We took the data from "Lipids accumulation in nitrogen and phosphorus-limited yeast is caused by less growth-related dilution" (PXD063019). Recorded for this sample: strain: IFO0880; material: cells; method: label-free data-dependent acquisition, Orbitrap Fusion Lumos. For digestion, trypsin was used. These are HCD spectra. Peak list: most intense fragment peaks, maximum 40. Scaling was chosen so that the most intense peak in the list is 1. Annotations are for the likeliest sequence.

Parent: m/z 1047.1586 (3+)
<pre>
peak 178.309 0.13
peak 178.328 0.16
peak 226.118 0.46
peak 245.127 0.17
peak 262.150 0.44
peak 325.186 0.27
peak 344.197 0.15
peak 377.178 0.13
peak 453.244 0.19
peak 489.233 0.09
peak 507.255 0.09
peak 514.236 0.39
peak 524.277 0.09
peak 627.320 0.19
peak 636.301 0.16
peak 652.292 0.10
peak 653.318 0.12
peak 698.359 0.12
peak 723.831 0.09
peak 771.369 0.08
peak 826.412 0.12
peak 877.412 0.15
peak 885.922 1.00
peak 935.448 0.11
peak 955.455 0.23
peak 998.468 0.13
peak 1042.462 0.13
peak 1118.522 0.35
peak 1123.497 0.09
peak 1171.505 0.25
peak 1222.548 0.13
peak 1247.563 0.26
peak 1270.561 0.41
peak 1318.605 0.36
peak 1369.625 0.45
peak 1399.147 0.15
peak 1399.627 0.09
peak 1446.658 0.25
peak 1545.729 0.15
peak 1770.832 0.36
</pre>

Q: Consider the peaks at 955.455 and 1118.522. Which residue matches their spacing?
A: gap=163.067; residue=tyrosine (Y); residue mass=163.063

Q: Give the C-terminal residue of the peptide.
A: It is arginine (R).

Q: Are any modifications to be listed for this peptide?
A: The answer is no.

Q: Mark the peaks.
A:
| m/z | ion |
|---|---|
| 262.15 | y2+ |
| 377.18 | y3+ |
| 514.24 | y4+ |
| 627.32 | y5+ |
| 698.36 | y6+ |
| 826.41 | y7+ |
| 955.46 | y8+ |
| 1118.52 | y9+ |
| 1247.56 | y10+ |
| 1318.61 | y11+ |
| 1446.66 | y12+ |
| 723.83 | y12++ |
| 1545.73 | y13+ |
| 1770.83 | y15+ |
| 885.92 | y15++ |
| 935.45 | y16++ |
| 245.13 | b2+ |
| 344.20 | b3+ |
| 507.26 | b4+ |
| 636.30 | b5+ |
| 1042.46 | b8+ |
| 1171.51 | b9+ |
| 1270.56 | b10+ |
| 1369.63 | b11+ |
| 877.41 | y15-NH3++ |
| 226.12 | internal PQ |
| 325.19 | internal VPQ |
| 453.24 | internal PQVQ |
| 489.23 | internal PVYE |
| 652.29 | internal PVYEY |

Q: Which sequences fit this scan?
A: FPVYEYNEEVVPQVQAEYEQAIHDSR (prob. 0.95)